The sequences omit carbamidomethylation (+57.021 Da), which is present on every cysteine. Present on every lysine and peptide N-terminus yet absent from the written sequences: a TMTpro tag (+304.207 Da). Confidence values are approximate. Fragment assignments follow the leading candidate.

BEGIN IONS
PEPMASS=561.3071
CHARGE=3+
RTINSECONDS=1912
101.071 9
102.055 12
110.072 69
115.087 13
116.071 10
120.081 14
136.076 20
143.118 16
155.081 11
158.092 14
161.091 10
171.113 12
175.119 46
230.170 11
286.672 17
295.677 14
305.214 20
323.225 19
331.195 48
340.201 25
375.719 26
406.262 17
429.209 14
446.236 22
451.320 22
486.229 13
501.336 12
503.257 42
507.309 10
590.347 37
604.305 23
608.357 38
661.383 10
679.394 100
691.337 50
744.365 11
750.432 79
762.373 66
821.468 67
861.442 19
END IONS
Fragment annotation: 143.118 -> internal AV-CO | 155.081 -> internal GP | 158.092 -> y(1)-NH3 | 171.113 -> internal AV | 175.119 -> y(1) | 305.214 -> whole tag | 406.262 -> b(1) | 429.209 -> y(4)-NH3 | 446.236 -> y(4) | 486.229 -> y(5)-NH3 | 503.257 -> y(5) | 507.309 -> b(2) | 590.347 -> b(3)-H2O | 604.305 -> y(6) | 608.357 -> b(3) | 661.383 -> b(4)-H2O | 679.394 -> b(4) | 691.337 -> y(7) | 744.365 -> y(8)-H2O | 750.432 -> b(5) | 762.373 -> y(8) | 821.468 -> b(6) | 861.442 -> y(9)
Best match: TTTAAAVASTGPSSR, probability 99%
PTMs: only the fixed ones
Calculated monoisotopic mass: 1680.8967 Da
Matched intensity: 68%
Bonds covered: 12 of 14
Residues whose order the peaks leave open: P12-S14

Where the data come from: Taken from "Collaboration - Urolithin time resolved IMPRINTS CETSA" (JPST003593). Species of origin: Homo sapiens. Time-resolved IMPRINTS-CETSA was used to profile changes in protein thermal stability and abundance in HEK293 cells treated with urolithin. Cells from three biological replicates treated with DMSO or urolithin for 30 min, 2 h, 6 h and 12 h were heated and multiplexed with TMT16 labels, and each multiplex was fractionated before LC-MS. The sample: strain: HEK293; material: cells; fraction: 8. Enzyme: trypsin. Tandem mass spectra were obtained on Q Exactive by means of HCD fragmentation.